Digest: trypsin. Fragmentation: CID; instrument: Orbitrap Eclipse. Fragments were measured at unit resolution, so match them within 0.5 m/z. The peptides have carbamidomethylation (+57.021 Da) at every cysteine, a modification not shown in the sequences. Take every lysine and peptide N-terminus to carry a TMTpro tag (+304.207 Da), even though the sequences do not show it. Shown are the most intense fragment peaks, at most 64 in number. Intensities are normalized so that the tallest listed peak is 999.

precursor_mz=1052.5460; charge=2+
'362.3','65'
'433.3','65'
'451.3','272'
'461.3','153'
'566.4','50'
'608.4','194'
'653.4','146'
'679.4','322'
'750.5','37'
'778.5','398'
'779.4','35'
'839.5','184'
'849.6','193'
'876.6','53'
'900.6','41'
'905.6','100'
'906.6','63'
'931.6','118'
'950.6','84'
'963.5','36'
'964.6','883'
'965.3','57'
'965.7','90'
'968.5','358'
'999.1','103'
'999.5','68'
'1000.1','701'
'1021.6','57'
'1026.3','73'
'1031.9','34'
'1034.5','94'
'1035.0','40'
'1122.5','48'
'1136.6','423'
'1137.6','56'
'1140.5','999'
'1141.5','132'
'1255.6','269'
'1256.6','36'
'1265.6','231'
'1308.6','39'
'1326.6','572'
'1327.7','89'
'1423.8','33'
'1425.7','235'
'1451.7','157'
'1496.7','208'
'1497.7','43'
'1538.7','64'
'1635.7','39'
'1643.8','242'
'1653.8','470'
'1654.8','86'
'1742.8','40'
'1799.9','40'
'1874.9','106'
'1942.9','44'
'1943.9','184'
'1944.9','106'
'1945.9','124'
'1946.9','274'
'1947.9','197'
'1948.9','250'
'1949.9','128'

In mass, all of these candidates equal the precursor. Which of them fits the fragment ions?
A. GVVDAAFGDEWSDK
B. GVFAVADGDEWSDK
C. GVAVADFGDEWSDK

(B)

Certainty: very strong, 99%
Assigned peaks: b1 at 362.3 | y1 at 451.3 | b2 at 461.3 | y2 at 566.4 | b3 at 608.4 | y3 at 653.4 | b4 at 679.4 | a5 at 750.5 | b5 at 778.5 | b5 M+1 at 779.4 | y4 at 839.5 | b6 at 849.6 | y5-H2O at 950.6 | b7 at 964.6 | y5 at 968.5 | b8 at 1021.6 | y7-H2O at 1122.5 | b9 at 1136.6 | b9 M+1 at 1137.6 | y7 at 1140.5 | y7 M+1 at 1141.5 | y8 at 1255.6 | y8 M+1 at 1256.6 | b10 at 1265.6 | y9-H2O at 1308.6 | y9 at 1326.6 | y9 M+1 at 1327.7 | a11 at 1423.8 | y10 at 1425.7 | b11 at 1451.7 | y11 at 1496.7 | y11 M+1 at 1497.7 | b12 at 1538.7 | b13-H2O at 1635.7 | y12 at 1643.8 | b13 at 1653.8 | b13 M+1 at 1654.8 | y13 at 1742.8